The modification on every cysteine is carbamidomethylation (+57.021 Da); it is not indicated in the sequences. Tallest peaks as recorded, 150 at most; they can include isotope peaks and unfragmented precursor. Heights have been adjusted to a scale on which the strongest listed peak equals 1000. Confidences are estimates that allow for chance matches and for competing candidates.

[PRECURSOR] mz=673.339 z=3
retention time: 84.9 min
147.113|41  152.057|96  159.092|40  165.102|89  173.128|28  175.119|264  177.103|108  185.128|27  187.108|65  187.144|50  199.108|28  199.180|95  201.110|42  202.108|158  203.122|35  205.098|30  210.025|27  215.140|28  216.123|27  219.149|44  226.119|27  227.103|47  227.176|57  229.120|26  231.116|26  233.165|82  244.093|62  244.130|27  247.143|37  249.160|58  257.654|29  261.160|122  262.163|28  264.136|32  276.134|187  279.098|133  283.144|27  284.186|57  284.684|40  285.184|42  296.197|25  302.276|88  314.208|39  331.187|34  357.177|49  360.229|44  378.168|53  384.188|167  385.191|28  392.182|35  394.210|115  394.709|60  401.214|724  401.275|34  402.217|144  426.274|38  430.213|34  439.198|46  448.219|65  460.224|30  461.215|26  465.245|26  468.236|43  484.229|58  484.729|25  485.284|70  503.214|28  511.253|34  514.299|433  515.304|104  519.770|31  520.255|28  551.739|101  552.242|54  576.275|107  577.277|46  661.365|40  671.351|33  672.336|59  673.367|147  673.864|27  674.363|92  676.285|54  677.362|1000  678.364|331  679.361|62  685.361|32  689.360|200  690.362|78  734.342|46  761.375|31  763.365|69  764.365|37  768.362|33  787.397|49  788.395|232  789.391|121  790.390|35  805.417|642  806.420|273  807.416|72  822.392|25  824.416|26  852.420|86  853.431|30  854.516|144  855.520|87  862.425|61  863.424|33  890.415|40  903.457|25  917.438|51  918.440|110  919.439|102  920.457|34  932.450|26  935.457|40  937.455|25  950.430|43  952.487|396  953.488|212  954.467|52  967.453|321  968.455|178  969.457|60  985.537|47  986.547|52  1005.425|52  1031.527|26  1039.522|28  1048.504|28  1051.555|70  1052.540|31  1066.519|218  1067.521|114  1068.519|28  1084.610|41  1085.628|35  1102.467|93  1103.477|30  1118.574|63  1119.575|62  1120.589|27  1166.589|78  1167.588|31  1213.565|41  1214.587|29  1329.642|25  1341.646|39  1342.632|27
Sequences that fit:
- GFKDQIYDVFQYLPER 99%
Monoisotopic mass: 2016.9945 Da
Matched intensity: 64%
Bonds covered: 12 of 15
Species: Ectocarpus siliculosus
Order not shown by the fragments: G1-F2, K3-D4, P14-E15
Peak identities:
mz,ion
175.119,y1
177.103,a2
199.108,PE-CO internal
201.110,y3^2
205.098,b2
219.149,VF-CO internal
227.103,PE internal
244.093,DQ internal
244.130,KD internal
247.143,VF internal
257.654,y4^2
276.134,FQ internal
279.098,YD internal
357.177,DQI internal
378.168,YDV internal
384.188,y3-NH3
385.191,y3-NH3 iso1
392.182,IYD internal
394.210,y6-H2O^2
394.709,y6-H2O^2 iso1
401.214,y3
402.217,y3 iso1
430.213,b4-H2O
439.198,FQY internal
448.219,b4
468.236,y7-NH3^2
484.229,b8^2
484.729,b8^2 iso1
514.299,y4
515.304,y4 iso1
576.275,b5
577.277,b5 iso1
661.365,a6
671.351,b6-H2O
677.362,y5
678.364,y5 iso1
679.361,y5 iso2
689.360,b6
690.362,b6 iso1
788.395,y6-NH3
805.417,y6
806.420,y6 iso1
852.420,b7
935.457,y7-NH3
950.430,b8-NH3
952.487,y7
953.488,y7 iso1
967.453,b8
968.455,b8 iso1
969.457,b8 iso2
1048.504,b9-H2O
1051.555,y8
1066.519,b9
1067.521,b9 iso1
1068.519,b9 iso2
1166.589,y9
1167.588,y9 iso1
1329.642,y10
1341.646,b11

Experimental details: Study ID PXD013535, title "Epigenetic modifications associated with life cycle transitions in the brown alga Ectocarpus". Sample origin: Ectocarpus siliculosus. Recorded for this sample: strain: Ec32; material: histones from isolated nuclei; extract: acid-extracted histones, SDS-PAGE gel band, protease digest. Digestion was done with trypsin. Peptides were fragmented with HCD and the spectra were recorded on Q Exactive HF-X.